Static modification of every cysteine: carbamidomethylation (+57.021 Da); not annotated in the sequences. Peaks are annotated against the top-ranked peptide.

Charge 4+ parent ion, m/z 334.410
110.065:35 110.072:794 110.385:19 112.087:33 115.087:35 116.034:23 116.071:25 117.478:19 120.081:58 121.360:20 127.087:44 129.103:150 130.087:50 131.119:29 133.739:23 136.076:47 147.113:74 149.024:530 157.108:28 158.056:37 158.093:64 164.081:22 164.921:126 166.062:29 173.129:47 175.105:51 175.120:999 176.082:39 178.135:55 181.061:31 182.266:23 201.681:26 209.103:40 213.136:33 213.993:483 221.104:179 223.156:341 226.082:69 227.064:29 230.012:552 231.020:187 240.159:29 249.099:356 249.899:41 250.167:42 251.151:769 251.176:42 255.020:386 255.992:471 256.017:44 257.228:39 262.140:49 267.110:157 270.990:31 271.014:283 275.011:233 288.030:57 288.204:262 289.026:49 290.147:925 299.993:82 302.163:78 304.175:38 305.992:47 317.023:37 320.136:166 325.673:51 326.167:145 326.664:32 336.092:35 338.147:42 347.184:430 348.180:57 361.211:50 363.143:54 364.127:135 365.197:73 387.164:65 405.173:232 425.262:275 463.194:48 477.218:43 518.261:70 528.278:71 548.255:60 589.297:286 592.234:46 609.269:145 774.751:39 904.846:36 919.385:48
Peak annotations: 175.120 -> y1, 290.147 -> y2, 110.072 -> imm H, 251.151 -> b2, 347.184 -> b3-H2O, 249.099 -> internal EH-H2O, 223.156 -> a2, 589.297 -> y5, 405.173 -> y3, 320.136 -> internal EHA-H2O, 267.110 -> internal EH, 609.269 -> b5, 365.197 -> b3, 518.261 -> y4, 387.164 -> y3-H2O, 158.093 -> y1-NH3, 463.194 -> b4-NH3, 592.234 -> b5-NH3, 338.147 -> internal EHA, 209.103 -> internal HA, 112.087 -> imm R-NH3, 157.108 -> y1-H2O
Possible sequences:
#1 HLNN(deam)EHALDDR (90%)
#2 HLN(deam)NEHALDDR (10%)
Monoisotopic mass: 1333.6011 Da | Explained intensity: 48% | Protein match: Forkhead box protein P2 (FOXP2, O15409) | Residues the ladder does not order: H1-L2, N4-E5

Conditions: Taxonomy: Homo sapiens. Proteins were proteolysed with trypsin. Fragmentation by HCD.